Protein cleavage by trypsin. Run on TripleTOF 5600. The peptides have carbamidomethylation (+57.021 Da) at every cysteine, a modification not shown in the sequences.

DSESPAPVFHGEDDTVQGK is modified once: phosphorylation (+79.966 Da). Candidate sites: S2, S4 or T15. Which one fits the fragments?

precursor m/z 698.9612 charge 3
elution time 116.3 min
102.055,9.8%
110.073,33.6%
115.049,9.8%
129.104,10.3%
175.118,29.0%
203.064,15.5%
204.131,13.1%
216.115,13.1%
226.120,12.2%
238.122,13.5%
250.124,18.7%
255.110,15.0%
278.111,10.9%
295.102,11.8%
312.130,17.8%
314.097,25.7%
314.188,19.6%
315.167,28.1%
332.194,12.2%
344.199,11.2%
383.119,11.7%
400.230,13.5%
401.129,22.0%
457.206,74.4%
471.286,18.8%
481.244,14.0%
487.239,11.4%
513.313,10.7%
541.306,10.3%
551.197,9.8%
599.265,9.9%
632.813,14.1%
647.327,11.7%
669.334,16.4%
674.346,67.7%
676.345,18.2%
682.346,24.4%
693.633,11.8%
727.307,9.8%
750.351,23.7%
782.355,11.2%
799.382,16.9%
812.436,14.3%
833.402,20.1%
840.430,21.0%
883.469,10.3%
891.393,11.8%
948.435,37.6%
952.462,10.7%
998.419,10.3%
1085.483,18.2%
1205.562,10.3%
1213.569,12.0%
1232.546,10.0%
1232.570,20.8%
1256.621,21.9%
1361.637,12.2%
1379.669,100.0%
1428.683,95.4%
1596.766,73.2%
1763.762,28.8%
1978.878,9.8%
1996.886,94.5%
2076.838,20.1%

With the modification at S4, the peptide reads DSES[+79.9663]PAPVFHGEDDTVQGK. The modification must be on S4, not on S2, to fit b(2) at 203.064 and y(16) at 1763.762. The modification must be on S4, not on T15, to fit y(9) at 948.435, y(13) at 1428.683 and y(15) at 1596.766.

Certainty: high
Annotation: 102.055 (imm. E), 110.073 (imm. H), 203.064 (b(2)), 204.131 (y(2)), 314.097 (b(3)-H2O), 315.167 (y(3)-NH3), 332.194 (y(3)), 401.129 (b(4)-H3PO4), 647.327 (y(6)), 750.351 (y(14)++), 833.402 (y(16)-H3PO4++), 891.393 (y(8)), 948.435 (y(9)), 1085.483 (y(10)), 1232.546 (y(11)), 1428.683 (y(13)), 1596.766 (y(15)), 1763.762 (y(16))